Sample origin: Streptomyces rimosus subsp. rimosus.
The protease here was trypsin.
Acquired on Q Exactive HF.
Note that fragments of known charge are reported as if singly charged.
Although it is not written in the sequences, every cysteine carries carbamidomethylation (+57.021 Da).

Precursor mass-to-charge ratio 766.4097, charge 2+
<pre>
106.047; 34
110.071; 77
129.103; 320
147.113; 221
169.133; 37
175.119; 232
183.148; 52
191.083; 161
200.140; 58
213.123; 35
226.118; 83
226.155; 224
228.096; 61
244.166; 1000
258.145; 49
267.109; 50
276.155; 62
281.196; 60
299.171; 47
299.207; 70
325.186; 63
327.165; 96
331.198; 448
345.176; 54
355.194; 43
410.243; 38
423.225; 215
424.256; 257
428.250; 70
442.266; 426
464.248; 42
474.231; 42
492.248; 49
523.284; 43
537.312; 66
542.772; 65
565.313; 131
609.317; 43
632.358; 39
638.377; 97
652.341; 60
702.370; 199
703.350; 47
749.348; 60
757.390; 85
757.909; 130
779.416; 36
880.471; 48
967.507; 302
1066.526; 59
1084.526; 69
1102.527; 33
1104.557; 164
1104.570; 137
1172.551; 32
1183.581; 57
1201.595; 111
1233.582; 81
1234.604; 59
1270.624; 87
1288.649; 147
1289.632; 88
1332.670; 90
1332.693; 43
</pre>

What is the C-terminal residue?
That is lysine (K).

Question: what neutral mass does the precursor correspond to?
From (m/z − 1.00728) × 2 we get 1530.805 Da.

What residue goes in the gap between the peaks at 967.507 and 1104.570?
Here the gap is 137.063, a match for histidine (H) with its residue mass of 137.059.

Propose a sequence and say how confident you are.
KAVEHSTFTTVSPK (confident)

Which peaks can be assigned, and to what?
110.071 imm. H, 129.103 y1-H2O, 147.113 y1, 200.140 b2, 226.155 y2-H2O, 244.166 y2, 267.109 internal-EH, 281.196 b3-H2O, 299.207 b3, 331.198 y3, 410.243 b4-H2O, 428.250 b4, 492.248 b9-H2O^2+, 537.312 a5, 542.772 b10-H2O^2+, 565.313 b5, 632.358 y6, 652.341 b6, 702.370 y13^2+, 757.390 prec-H2O^2+, 757.909 prec-NH3^2+, 779.416 y7, 880.471 y8, 967.507 y9, 1084.526 b10-H2O, 1104.570 y10, 1270.624 b12-H2O, 1288.649 b12, 1332.670 y12

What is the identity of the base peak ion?
m/z 244.166 corresponds to y2, i.e. the last 2 residues (PK), charge 1+.

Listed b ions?
b2, b3, b4, b5, b6 and b12.

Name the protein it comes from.
L,D-transpeptidase LppS (lppS5, A0ABY3YZW5), residues 132 to 145.

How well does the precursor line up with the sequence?
Calculated m/z: 766.4094; error: +0.4 ppm.